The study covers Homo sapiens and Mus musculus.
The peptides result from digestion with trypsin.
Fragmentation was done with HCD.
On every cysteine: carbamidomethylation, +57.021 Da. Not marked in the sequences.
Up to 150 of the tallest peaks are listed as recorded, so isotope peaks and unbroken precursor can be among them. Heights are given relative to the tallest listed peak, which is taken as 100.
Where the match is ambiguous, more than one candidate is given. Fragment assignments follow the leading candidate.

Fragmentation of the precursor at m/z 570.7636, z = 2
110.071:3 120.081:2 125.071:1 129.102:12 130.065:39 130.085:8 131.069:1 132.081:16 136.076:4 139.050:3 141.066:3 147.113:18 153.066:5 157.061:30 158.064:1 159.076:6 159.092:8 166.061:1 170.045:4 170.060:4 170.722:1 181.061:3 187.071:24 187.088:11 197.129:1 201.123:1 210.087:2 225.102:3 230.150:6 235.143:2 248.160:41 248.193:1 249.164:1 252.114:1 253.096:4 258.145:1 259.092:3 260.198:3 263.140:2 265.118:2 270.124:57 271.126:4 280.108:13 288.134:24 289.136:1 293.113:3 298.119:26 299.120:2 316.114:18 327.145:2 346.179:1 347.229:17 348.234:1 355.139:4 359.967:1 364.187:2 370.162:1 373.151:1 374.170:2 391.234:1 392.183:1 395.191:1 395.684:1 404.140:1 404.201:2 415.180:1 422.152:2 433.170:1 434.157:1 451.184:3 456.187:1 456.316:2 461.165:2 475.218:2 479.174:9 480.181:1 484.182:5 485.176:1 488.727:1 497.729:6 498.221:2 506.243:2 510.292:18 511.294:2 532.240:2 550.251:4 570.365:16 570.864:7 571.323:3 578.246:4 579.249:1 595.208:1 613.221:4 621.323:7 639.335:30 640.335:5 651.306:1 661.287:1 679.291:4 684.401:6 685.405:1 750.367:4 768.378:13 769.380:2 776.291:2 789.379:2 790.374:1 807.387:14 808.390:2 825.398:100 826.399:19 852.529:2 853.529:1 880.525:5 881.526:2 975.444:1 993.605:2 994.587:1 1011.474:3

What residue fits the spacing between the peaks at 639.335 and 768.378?
The distance between the peaks is 129.043, which fits the residue mass of glutamate (E), 129.043.

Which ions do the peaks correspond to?
y7 = 825.398, y2 = 248.160, y5 = 639.335, b2-H2O = 298.119, int GE = 187.071, a2 = 288.134, y7 isotope = 826.399, y1 = 147.113, y4 = 510.292, int GEE = 316.114, y3 = 347.229, y7-H2O = 807.387, y6 = 768.378, y1-H2O = 129.102, int GEEY = 479.174, immonium W = 159.092, y1-NH3 = 130.085, y5-H2O = 621.323, int GE-CO = 159.076, y2-H2O = 230.150, y8-NH3++ = 497.729, b4-H2O = 484.182, y5 isotope = 640.335, b3-H2O = 355.139, y6-H2O = 750.367, immonium Y = 136.076, b5-H2O = 613.221, int EY = 293.113, y8 = 1011.474, int EE = 259.092, b2-H2O isotope = 299.120, y7-H2O isotope = 808.390, int YV-CO = 235.143, y8++ = 506.243, y6 isotope = 769.380, y7-H2O++ = 404.201, y4 isotope = 511.294, b6-H2O = 776.291, int EYV-H2O = 374.170, int YV = 263.140, int EY-CO = 265.118, int EEY = 422.152, int YVT = 364.187, a2 isotope = 289.136, int EYV = 392.183, y2 isotope = 249.164, int VT = 201.123, int GEEY isotope = 480.181, b3 = 373.151, y3 isotope = 348.234

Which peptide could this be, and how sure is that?
EWGEEYVTK [very strong, 99%]

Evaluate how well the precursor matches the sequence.
The error is -0.8 ppm, given a calculated m/z of 570.7640.

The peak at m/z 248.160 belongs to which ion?
The m/z 248.160 peak is y2, meaning the last 2 residues (TK), charge 1+.